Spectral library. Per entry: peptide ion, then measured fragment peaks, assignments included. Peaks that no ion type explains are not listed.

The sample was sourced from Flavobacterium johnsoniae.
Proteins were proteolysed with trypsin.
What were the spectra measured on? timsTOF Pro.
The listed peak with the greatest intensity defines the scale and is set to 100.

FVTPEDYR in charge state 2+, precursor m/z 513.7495
219.151; 4 a(2) | 247.145; 7 b(2)
328.148; 3 int. TPE | 338.181; 25 y(2)
348.191; 25 b(3) | 390.680; 10 y(6)++
431.212; 6 y(7)-H2O++ | 453.211; 4 y(3)
505.243; 9 precursor-NH3++ | 582.245; 7 y(4)
662.276; 7 y(5)-NH3 | 671.302; 5 b(6)-H2O
679.304; 100 y(5) | 780.349; 53 y(6)
879.422; 4 y(7)
P(correct): 0.99

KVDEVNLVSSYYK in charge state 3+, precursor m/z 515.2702
310.175; 14 y(2) | 343.178; 15 b(6)++
454.227; 9 b(4)-H2O | 456.210; 6 y(3)-NH3
458.184; 5 int. DEVN | 472.241; 10 b(4)
473.239; 27 y(3) | 509.271; 6 precursor-H2O+++
543.314; 12 a(5) | 553.294; 5 b(5)-H2O
560.269; 48 y(4) | 571.303; 46 b(5)
647.302; 100 y(5) | 668.331; 14 b(6)-NH3
685.348; 55 b(6) | 746.367; 23 y(6)
770.442; 10 a(7) | 781.406; 15 b(7)-NH3
798.434; 94 b(7)
P(correct): 0.99

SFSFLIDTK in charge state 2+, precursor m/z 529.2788
248.159; 8 y(2) | 304.133; 7 b(3)-H2O
342.202; 12 int. LID | 363.188; 14 y(3)
476.268; 18 y(4) | 589.365; 11 y(5)
736.425; 25 y(6) | 792.400; 8 b(7)-H2O
823.455; 100 y(7)
P(correct): 0.99

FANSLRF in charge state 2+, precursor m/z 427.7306
305.158; 5 a(3) | 322.187; 7 y(2)
420.189; 3 b(4) | 435.272; 8 y(3)
522.305; 17 y(4) | 619.317; 17 y(5)-NH3
636.347; 100 y(5) | 689.369; 4 b(6)
690.357; 9 y(6)-NH3 | 707.382; 66 y(6)
P(correct): 0.99

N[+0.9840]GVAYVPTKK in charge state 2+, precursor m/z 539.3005
272.122; 3 b(3) | 343.161; 14 b(4)
368.228; 4 y(6)++ | 395.233; 2 y(7)-NH3++
426.271; 7 int. VPTK | 473.308; 80 y(4)
478.227; 3 a(5) | 506.227; 14 b(5)
572.378; 34 y(5) | 587.291; 4 b(6)-H2O
605.298; 3 b(6) | 717.433; 4 y(6)-H2O
735.437; 61 y(6) | 785.378; 2 b(8)-H2O
788.476; 14 y(7)-H2O | 806.477; 100 y(7)
905.545; 11 y(8) | 962.581; 2 y(9)
P(correct): 0.98

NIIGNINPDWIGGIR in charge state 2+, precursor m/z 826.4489
228.133; 17 b(2) | 341.216; 29 b(3)
342.176; 5 int. NIN | 370.243; 6 a(4)
380.227; 5 b(4)-H2O | 398.239; 14 b(4)
402.244; 28 y(4) | 495.251; 14 b(5)-NH3
512.281; 26 b(5) | 515.328; 12 y(5)
597.373; 7 a(6) | 608.342; 20 b(6)-NH3
625.364; 38 b(6) | 701.402; 14 y(6)
704.362; 4 y(13)-NH3++ | 722.372; 6 b(7)-NH3
739.407; 22 b(7) | 817.438; 15 precursor-H2O++
913.488; 98 y(8) | 1027.531; 100 y(9)
1140.620; 18 y(10) | 1254.662; 6 y(11)
1311.680; 18 y(12) | 1424.769; 80 y(13)
1460.742; 4 b(14)-NH3 | 1651.893; 50 precursor
P(correct): 0.99